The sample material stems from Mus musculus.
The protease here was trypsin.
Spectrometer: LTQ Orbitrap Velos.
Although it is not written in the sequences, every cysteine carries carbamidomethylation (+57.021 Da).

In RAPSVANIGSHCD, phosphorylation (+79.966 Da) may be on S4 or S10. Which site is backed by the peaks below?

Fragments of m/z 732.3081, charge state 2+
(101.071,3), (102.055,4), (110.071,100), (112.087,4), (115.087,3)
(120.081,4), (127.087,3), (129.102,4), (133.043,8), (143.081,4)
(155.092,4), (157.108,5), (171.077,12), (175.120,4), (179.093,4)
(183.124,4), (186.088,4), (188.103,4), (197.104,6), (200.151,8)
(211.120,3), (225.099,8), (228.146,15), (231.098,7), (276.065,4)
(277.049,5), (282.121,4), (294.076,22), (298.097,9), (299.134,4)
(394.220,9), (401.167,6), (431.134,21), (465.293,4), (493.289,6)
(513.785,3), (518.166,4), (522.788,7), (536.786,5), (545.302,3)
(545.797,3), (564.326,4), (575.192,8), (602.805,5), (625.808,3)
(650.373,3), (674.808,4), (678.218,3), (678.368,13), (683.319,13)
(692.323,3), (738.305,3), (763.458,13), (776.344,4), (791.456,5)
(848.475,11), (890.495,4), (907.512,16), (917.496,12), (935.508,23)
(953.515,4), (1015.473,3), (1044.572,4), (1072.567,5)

The modification sits at S4, so the peptide is RAPS(+79.97)VANIGSHCD. y4 at 518.166, y5 at 575.192 and b7 at 776.344 can be explained by S4 but not by S10.

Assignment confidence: 99%
Ion assignments:
* 110.071 = Imm-H
* 112.087 = Imm-R-NH3
* 133.043 = Imm-C(cam)
* 186.088 = int. AN
* 197.104 = int. SH-CO
* 200.151 = a2
* 211.120 = b2-NH3
* 225.099 = int. SH
* 228.146 = b2
* 276.065 = y2-H2O
* 282.121 = int. GSH
* 294.076 = y2
* 298.097 = int. HC
* 394.220 = b4-H3PO4
* 431.134 = y3
* 493.289 = b5-H3PO4
* 518.166 = y4
* 536.786 = b11-H3PO4^2
* 564.326 = b6-H3PO4
* 575.192 = y5
* 678.368 = b7-H3PO4
* 683.319 = precursor-H3PO4^2
* 776.344 = b7
* 791.456 = b8-H3PO4
* 848.475 = b9-H3PO4
* 935.508 = b10-H3PO4
* 1015.473 = b10-H2O
* 1072.567 = b11-H3PO4